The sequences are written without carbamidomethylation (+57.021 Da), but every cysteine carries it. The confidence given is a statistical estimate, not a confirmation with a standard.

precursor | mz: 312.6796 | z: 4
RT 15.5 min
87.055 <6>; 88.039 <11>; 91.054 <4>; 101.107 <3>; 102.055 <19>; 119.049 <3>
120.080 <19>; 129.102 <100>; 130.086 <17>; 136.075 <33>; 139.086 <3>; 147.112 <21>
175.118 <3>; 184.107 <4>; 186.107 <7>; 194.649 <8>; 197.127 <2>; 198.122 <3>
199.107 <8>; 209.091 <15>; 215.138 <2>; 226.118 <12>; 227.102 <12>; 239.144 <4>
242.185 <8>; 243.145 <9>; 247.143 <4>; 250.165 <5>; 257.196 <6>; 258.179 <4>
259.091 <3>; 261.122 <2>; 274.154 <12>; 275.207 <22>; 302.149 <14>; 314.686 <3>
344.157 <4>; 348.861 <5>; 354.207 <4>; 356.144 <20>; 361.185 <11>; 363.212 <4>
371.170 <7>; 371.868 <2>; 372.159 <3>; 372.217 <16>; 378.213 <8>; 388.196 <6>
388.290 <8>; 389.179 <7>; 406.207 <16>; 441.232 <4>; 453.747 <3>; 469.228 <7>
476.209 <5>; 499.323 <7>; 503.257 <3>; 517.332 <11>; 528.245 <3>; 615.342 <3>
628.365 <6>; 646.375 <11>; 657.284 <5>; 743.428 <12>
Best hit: VNKYPEEIKK [almost certain]
Molecular formula: C57H94N14O17
Mass error: -2.3 ppm
Bond coverage: 7 of 9
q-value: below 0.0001
From protein: ATPeF0D (MEDL_6716, A0A8S3Q7P2)
Residues: 42-51
Residues the ladder does not order: V1-K3
What each peak is:
Imm-N: 87.055
Imm-K: 101.107
Imm-E: 102.055
y1-H2O: 129.102
y1-NH3: 130.086
Imm-Y: 136.075
y1: 147.112
y3^2: 194.649
y4-H2O^2: 250.165
y2-H2O: 257.196
y2-NH3: 258.179
y2: 275.207
y5-H2O^2: 314.686
internal PEE: 356.144
y6-H2O^2: 363.212
y6^2: 372.217
y3: 388.290
internal NKY: 406.207
y7^2: 453.747
internal PEEI: 469.228
y4-H2O: 499.323
internal NKYP: 503.257
y4: 517.332
y5-H2O: 628.365
y5: 646.375
y6: 743.428

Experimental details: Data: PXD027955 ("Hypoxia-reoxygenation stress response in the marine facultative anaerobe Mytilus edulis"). Sample from Mytilus edulis. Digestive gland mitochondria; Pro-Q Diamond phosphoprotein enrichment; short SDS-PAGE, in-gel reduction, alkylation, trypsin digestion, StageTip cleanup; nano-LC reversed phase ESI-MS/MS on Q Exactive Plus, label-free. Sample details: material: digestive gland mitochondria; extract: phosphoprotein enrichment; treatment: hypoxia-reoxygenation (10 min anoxia, 15 min reoxygenation). The peptides come from proteins digested with trypsin.